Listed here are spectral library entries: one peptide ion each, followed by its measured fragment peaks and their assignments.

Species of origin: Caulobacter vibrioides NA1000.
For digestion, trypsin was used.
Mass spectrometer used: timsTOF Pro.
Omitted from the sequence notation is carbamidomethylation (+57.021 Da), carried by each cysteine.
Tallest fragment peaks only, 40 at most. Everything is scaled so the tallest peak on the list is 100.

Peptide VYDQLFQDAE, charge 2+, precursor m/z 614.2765
244.091;16 internal-DQ
272.767;15
315.129;20 internal-QDA
334.128;18 y3+
339.159;16
357.176;12 internal-DQL
374.136;15
378.162;29 b3+
381.139;18
390.217;14
392.162;13
407.153;45 internal-YDQ
429.254;13
444.164;34
457.244;12
462.182;18 y4+
462.202;15
475.215;15
504.244;38 internal-DQLF
506.224;54 b4+
523.288;14
542.303;12
574.284;32
576.311;17
581.710;14
591.310;43 a5+
601.293;20 b5-H2O+
602.277;18 b5-NH3+
604.303;16
604.827;13
609.251;13 y5+
619.309;100 b5+
692.297;17
722.341;18 y6+
766.375;18 b6+
767.375;28
805.405;16
916.499;14
970.556;12
1009.462;19 b8+
Match probability: 0.99